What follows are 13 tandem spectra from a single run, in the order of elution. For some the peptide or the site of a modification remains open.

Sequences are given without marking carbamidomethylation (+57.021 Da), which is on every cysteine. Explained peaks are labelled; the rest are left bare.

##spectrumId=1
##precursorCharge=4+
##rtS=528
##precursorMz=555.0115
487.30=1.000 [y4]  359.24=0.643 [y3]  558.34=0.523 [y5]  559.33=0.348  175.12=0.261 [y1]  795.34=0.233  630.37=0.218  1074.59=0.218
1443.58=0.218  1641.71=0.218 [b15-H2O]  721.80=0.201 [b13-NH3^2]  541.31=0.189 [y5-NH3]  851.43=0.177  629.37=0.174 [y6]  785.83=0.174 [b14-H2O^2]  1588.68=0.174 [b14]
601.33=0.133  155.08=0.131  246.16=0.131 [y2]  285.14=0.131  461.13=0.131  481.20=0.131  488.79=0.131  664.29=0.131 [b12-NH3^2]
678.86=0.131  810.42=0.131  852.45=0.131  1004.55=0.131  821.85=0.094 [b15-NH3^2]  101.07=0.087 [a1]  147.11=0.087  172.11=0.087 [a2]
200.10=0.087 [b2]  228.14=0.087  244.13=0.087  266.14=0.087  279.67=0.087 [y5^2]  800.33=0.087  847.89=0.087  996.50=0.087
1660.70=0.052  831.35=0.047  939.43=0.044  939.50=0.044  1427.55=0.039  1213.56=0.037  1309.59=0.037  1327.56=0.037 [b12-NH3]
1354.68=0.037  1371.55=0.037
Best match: QAAKDAEEKEEDDEAAQIAR
Estimated confidence: 90%
Chemical formula: C89H145N27O39
Explained intensity: 54%
Order not fixed by the main ion series: Q1-A2, A3-E14

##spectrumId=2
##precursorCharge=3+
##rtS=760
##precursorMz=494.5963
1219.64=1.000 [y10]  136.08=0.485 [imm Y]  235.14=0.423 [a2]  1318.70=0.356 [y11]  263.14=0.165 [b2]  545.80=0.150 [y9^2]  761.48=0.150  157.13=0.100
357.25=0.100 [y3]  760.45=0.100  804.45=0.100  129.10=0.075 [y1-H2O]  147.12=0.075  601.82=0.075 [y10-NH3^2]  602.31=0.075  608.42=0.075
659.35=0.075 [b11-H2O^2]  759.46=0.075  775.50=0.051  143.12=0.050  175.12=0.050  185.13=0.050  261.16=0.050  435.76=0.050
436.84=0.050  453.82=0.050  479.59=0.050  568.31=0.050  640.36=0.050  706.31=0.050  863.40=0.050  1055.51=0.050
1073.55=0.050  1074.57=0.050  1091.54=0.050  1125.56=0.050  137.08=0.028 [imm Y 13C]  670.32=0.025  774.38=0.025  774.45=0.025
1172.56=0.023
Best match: YVENNSYRVPIK
Estimated confidence: 90%
Chemical formula: C67H104N18O20
Explained intensity: 63%
Order not fixed by the main ion series: N4-V9, P10-K12

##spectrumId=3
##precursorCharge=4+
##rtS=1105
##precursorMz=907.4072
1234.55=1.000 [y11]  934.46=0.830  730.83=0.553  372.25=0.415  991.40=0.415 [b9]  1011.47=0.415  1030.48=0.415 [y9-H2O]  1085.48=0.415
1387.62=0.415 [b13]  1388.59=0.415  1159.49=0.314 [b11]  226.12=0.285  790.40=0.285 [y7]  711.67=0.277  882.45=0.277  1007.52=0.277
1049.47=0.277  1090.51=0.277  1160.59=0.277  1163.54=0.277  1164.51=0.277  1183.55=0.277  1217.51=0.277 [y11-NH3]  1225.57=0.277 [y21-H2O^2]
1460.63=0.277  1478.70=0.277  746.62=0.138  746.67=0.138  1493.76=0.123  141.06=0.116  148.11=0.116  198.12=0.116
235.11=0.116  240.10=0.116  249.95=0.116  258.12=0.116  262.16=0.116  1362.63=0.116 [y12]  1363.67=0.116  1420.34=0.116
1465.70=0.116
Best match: NTYHGSTETPADLKDFNEFPQADEESSEDKPK
Estimated confidence: 60%
Alternative assignments: none of these 40%

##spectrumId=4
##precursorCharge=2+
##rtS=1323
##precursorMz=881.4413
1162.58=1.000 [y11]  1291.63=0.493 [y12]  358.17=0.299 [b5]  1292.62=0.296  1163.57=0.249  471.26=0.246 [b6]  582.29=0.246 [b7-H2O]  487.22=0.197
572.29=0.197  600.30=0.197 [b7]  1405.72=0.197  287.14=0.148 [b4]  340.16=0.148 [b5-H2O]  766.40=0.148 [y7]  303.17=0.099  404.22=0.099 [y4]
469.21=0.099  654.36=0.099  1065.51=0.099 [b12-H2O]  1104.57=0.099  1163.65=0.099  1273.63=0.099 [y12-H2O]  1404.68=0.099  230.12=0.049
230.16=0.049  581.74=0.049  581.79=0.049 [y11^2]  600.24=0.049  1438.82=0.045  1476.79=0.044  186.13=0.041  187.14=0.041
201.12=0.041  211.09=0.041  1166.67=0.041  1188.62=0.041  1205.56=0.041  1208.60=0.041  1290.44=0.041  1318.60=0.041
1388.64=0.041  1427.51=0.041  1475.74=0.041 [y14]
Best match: SGAAAIEPAVESQFTAGR
Estimated confidence: 90%
Chemical formula: C75H120N22O27
Explained intensity: 57%
Order not fixed by the main ion series: S1-A4, P8-E11, S12-F14, T15-R18

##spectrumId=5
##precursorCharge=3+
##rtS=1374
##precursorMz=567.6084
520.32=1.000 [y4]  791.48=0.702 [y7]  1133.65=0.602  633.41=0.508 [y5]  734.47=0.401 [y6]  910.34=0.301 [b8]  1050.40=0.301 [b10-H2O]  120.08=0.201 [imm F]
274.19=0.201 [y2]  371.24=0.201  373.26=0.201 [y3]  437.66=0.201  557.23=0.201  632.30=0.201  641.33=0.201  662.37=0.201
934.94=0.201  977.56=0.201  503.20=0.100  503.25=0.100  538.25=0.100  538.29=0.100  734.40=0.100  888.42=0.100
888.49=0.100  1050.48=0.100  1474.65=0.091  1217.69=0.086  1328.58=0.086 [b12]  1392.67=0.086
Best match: ASSEYDQEGTIFVVR
Estimated confidence: 90%
Chemical formula: C74H113N19O27
Explained intensity: 54%
Order not fixed by the main ion series: A1-E8, V14-R15

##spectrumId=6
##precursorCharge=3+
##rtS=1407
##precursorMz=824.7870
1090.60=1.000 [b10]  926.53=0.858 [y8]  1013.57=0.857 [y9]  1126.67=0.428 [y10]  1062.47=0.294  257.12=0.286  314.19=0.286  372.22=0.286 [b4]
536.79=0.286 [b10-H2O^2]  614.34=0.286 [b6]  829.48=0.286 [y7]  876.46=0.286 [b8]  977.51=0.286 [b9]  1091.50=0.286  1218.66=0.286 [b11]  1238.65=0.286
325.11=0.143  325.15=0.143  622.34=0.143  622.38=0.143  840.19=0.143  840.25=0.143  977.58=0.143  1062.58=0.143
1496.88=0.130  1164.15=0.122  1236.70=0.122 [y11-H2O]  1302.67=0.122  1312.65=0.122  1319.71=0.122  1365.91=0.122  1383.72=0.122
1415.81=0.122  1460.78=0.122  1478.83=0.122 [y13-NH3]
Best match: TKAANQVYTIQQLSPEQVNIVK
Estimated confidence: 90%
Chemical formula: C109H182N30O35
Explained intensity: 59%
Order not fixed by the main ion series: T1-A4, N5-Q6, V7-Y8, E16-K22

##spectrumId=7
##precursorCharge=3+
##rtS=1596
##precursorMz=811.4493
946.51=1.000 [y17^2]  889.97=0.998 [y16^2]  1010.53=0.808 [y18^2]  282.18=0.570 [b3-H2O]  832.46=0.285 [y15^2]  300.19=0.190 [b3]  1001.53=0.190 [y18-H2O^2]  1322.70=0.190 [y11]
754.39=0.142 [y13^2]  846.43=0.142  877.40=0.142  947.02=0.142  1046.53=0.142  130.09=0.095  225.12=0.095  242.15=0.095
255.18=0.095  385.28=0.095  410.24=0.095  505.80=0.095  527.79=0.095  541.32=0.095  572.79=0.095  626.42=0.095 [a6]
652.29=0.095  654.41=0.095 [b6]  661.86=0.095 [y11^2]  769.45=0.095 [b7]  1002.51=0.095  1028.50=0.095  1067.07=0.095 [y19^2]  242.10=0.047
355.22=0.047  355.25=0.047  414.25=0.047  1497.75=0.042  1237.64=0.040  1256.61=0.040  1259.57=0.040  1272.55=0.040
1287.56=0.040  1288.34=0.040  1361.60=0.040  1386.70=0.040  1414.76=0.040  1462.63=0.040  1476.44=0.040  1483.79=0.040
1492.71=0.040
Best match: VSLIQIDGVANPQDAKFYLGKR
Estimated confidence: 90%
Chemical formula: C110H178N30O32
Explained intensity: 65%
Order not fixed by the main ion series: V1-L3, G8-V9, A10-N11, P12-R22

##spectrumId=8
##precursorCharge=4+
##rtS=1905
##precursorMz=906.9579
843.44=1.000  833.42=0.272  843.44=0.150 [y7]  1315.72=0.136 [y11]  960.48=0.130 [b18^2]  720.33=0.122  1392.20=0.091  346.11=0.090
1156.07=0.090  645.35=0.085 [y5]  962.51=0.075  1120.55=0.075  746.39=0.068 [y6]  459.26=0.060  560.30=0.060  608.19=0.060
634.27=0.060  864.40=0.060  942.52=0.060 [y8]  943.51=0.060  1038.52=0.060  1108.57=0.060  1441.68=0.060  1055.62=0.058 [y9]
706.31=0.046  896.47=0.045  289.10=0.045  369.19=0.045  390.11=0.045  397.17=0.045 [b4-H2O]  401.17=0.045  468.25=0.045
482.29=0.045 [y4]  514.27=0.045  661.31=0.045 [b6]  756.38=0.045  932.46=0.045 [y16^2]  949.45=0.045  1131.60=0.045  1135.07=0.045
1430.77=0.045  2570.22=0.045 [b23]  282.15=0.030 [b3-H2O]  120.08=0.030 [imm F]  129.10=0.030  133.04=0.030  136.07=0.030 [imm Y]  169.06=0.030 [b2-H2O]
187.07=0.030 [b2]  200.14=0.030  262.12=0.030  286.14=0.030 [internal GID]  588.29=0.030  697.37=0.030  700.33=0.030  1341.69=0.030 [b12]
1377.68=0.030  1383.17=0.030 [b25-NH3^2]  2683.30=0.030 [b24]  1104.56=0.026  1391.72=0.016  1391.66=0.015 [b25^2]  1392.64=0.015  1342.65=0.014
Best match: EGIDVFNLDKPIFEGSGTM[Oxidation]KDPYLVPTYIGHR
Estimated confidence: 90%
Chemical formula: C165H250N40O50S
Explained intensity: 27%
Order not fixed by the main ion series: E1-G2, I3-F6, N7-I12, F13-S16, G17-T18, M19-D21, P22-Y23, I29-R32

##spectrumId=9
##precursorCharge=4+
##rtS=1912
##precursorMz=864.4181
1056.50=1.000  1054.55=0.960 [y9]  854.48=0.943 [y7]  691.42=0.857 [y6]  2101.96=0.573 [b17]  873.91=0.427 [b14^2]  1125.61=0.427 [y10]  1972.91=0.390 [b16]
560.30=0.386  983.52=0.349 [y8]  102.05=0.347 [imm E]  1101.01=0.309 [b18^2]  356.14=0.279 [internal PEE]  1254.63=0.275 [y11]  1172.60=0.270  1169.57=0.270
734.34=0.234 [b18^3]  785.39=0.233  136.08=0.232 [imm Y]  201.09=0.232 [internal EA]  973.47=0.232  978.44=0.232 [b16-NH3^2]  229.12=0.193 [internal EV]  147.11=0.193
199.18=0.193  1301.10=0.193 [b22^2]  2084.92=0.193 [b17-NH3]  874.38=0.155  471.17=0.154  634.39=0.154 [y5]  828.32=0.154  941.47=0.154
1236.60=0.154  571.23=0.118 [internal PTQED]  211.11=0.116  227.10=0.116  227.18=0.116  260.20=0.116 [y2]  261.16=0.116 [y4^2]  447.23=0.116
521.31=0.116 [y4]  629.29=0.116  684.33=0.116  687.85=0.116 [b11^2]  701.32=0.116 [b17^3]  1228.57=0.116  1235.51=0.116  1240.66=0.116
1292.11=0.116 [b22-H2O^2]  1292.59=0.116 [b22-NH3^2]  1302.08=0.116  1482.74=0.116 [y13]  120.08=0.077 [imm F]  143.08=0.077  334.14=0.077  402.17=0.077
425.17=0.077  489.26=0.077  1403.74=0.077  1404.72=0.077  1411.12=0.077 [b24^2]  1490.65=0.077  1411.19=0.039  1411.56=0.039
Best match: QKEVFSWRDPTQEDPEEVEAAEYGLNFIK
Estimated confidence: 90%
Chemical formula: C155H228N38O52
Explained intensity: 62%
Order not fixed by the main ion series: Q1-T11, Q12-D14, P15-E16, N26-F27, I28-K29

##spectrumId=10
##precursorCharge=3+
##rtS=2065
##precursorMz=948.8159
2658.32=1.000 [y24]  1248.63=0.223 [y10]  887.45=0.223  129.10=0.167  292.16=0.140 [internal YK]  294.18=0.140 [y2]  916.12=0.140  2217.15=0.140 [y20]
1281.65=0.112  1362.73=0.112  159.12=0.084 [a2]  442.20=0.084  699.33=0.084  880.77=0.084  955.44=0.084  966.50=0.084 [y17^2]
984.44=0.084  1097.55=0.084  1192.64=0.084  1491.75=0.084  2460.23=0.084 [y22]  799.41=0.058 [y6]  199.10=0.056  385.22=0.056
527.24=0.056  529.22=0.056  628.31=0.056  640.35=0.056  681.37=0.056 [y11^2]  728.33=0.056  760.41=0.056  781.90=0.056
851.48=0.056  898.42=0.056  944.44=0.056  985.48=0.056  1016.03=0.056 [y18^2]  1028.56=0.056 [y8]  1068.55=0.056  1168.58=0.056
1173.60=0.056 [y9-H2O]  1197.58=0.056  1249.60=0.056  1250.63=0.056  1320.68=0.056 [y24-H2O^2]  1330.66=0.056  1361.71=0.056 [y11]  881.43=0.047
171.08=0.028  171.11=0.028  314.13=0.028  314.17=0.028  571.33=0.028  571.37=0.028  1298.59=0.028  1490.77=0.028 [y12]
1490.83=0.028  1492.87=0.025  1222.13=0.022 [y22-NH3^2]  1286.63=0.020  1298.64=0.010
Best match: VSPTDQGEVTGVLAELGYTKENVYKF
Estimated confidence: 90%
Chemical formula: C128H198N30O43
Explained intensity: 45%
Order not fixed by the main ion series: V1-S2, P3-T4, D5-Q6, G7-E8, T10-A14, G17-Y18, T19-K20, E21-Y24, K25-F26

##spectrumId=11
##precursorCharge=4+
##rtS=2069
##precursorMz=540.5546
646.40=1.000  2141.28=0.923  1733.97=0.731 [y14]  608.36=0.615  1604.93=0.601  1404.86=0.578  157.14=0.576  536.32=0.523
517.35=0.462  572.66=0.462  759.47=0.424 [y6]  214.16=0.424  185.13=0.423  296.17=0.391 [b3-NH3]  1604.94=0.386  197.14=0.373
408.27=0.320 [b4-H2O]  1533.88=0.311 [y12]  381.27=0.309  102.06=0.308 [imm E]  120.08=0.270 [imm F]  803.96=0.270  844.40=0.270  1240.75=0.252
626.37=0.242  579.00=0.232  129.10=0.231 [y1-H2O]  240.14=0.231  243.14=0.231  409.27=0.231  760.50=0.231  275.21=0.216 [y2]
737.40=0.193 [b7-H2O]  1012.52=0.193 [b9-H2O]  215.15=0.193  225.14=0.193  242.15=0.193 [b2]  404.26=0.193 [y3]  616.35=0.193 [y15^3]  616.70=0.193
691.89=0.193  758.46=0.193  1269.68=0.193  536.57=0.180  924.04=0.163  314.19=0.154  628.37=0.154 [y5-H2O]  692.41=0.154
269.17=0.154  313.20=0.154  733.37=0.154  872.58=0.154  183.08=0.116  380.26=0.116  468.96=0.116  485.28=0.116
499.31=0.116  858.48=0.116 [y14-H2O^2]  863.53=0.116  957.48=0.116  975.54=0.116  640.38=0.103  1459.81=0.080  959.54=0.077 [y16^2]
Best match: QLALEAEFQKELLELEKK
Estimated confidence: 60%
Alternative assignments: none of these 40%

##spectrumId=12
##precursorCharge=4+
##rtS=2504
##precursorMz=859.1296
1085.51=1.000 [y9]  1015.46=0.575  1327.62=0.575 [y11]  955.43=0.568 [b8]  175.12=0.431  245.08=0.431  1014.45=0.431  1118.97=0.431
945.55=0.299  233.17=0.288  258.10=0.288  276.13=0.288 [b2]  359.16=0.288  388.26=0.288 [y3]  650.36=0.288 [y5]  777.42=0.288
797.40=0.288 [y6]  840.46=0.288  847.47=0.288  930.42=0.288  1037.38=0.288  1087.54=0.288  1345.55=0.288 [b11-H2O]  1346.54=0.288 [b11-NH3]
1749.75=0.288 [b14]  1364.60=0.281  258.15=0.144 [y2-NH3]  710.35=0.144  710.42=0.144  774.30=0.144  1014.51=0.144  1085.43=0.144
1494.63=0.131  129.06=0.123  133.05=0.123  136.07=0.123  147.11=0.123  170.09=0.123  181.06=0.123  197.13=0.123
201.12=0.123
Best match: FQQDDAHIFCTEEQIEDEIAGCFDFLQK
Estimated confidence: 90%
Chemical formula: C150H217N37O52S2
Explained intensity: 37%
Order not fixed by the main ion series: F1-Q2, Q3-I8, F9-Q14, I15-D17, E18-I19, A20-C22, D24-F25, L26-K28

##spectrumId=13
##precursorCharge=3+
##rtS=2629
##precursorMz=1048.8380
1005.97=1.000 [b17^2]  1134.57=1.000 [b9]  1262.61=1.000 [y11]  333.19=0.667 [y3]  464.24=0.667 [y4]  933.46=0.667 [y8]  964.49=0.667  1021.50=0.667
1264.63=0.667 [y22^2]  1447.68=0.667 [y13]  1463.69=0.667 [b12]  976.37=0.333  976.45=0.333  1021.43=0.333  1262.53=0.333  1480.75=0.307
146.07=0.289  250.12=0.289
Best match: [Acetyl]-MDKEAFEKLSLEFSNAQNSLNELMSAR
Estimated confidence: 85%
Alternative assignments: none of these 15%
Chemical formula: C134H214N36O47S2
Explained intensity: 66%
Order not fixed by the main ion series: M1-A5, F6-L9, S10-E12, F13-S14, N15-A16, N18-S19, L20-L23, S25-R27

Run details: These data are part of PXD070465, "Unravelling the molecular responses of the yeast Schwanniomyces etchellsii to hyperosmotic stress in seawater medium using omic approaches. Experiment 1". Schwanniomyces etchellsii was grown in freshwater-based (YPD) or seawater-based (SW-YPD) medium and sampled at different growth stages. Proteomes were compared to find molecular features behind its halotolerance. Cleaved with trypsin. These spectra were measured on TripleTOF 6600+.